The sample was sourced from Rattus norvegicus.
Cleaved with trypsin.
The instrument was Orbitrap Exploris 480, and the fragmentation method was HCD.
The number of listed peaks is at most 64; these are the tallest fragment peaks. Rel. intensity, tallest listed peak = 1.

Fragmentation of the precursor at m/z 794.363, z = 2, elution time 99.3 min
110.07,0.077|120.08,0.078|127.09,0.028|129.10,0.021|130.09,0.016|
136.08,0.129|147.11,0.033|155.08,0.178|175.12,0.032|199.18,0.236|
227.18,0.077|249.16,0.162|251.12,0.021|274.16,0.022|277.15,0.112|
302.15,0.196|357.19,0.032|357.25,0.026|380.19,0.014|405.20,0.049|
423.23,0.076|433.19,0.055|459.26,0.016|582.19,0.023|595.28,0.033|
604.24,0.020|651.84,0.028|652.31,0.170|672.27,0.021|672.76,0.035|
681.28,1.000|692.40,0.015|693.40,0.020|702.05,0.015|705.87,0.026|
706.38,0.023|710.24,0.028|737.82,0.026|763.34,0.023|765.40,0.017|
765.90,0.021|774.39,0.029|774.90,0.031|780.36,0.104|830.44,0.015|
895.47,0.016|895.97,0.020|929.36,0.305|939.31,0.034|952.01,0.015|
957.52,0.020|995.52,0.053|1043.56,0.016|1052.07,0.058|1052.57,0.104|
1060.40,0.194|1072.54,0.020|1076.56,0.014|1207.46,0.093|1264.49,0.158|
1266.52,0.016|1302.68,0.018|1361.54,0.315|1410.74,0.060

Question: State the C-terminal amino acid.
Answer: Arginine (R).

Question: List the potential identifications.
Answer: IIPGFMC[Methylthio]QGGDFTR
Assignment confidence: 99%
Not ruled out: nothing close

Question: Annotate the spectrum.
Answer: 175.12 = y1, 423.23 = y3, 595.28 = y5, 652.31 = y6, 780.36 = y7, 929.36 = y8, 1060.40 = y9, 1207.46 = y10, 604.24 = y10++, 1264.49 = y11, 1361.54 = y12, 681.28 = y12++, 737.82 = y13++, 227.18 = b2, 763.34 = y7-NH3, 672.27 = y12-H2O++, 672.76 = y12-NH3++, 199.18 = a2, 127.09 = int PG-CO, 155.08 = int PG, 302.15 = int PGF, 433.19 = int PGFM, 710.24 = int PGFMC[Methylthio]Q, 120.08 = imm F

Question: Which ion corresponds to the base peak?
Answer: At m/z 681.28: y12++, corresponding to the last 12 residues (PGFMCQGGDFTR), charge 2+.

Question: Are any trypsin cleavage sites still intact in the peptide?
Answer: Missed cleavages: none.

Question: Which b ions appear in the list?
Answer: b2.

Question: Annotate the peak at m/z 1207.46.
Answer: m/z 1207.46 = y10; the last 10 residues (FMCQGGDFTR), charge 1+.